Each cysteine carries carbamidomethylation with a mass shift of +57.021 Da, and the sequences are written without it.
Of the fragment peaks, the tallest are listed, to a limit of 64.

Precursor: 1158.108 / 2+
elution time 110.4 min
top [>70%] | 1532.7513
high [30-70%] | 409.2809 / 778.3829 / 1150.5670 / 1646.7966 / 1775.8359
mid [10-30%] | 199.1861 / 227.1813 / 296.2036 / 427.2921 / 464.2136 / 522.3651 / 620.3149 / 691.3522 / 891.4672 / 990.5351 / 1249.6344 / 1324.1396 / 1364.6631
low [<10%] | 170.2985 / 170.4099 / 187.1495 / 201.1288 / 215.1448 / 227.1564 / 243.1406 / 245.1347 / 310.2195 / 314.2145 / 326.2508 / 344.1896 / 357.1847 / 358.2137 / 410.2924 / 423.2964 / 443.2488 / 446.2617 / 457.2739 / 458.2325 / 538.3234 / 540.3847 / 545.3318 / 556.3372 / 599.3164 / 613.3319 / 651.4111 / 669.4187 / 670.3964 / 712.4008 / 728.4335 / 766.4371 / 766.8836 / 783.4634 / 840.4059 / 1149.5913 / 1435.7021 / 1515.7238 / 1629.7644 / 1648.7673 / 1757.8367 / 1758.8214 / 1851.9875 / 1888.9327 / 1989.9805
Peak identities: 464.2136 is y4, 620.3149 is y5 +R, 691.3522 is y6 +A, 778.3829 is y7 +S, 891.4672 is y8 +I, 990.5351 is y9 +V, 1150.5670 is y10 +C, 1249.6344 is y11 +V, 1364.6631 is y12 +D, 1435.7021 is y13 +A, 1532.7513 is y14 +P, 766.8836 is y14^2, 1646.7966 is y15 +N, 1775.8359 is y16 +E, 1888.9327 is y17 +I, 1989.9805 is y18 +T, 427.2921 is b4, 669.4187 is b6 +IE, 783.4634 is b7 +N, 1851.9875 is b17, 1515.7238 is y14-17, 1629.7644 is y15-17, 1757.8367 is y16-18, 1758.8214 is y16-17, 409.2809 is b4-18, 522.3651 is b5-18, 651.4111 is b6-18, 766.4371 is b7-17, 1149.5913 is p-17^2, 443.2488 is internal-VTIE
Leading candidate: IIVTIENPADVCVISARPYGQ
Match probability: 99%
Elemental formula: C102H167N27O32S
Theoretical neutral mass: 2314.1991 Da
Matched intensity: 70%
Bonds covered: 15 of 20
Peptide ends: one end was not made by the enzyme

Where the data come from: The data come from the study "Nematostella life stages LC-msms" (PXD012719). Derived from Nematostella vectensis. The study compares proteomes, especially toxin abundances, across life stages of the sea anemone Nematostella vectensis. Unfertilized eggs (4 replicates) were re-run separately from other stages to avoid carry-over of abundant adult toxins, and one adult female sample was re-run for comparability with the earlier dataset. Digested with trypsin. Recorded with HCD fragmentation (instrument: Q Exactive).